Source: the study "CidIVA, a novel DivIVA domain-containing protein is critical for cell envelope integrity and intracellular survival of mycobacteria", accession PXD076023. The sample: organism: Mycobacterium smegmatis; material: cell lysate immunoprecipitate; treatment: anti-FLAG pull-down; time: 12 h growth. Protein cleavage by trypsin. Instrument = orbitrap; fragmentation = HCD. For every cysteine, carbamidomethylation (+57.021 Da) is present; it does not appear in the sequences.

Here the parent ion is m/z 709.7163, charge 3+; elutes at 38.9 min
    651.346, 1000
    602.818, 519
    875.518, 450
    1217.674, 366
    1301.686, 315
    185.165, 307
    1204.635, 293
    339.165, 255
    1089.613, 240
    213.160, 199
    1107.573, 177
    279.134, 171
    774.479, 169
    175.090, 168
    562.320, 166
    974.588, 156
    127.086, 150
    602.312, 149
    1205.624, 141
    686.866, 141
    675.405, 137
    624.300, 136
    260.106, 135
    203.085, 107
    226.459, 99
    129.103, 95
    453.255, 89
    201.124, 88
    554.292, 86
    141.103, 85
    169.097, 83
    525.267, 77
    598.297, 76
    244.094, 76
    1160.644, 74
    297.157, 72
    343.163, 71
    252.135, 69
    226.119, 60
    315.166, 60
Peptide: LVADGVTVAPPPEALVHAQDK
Conf.: 0.90
Calculated monoisotopic mass: 2126.1372 Da
Error: -4.7 ppm
Share of listed intensity explained: 49%
Bond coverage: 6 of 20
Measured neutral mass: 2126.127 Da
Peak identities:
651.35 → y12++
602.82 → y11++
1301.69 → y12
185.17 → a2
1204.64 → y11
213.16 → b2
1107.57 → y10
686.87 → y13++
129.10 → y1-H2O
201.12 → VT internal
554.29 → y10++
141.10 → AP-CO internal
169.10 → AP internal
598.30 → y5
244.09 → QD internal
343.16 → VADG internal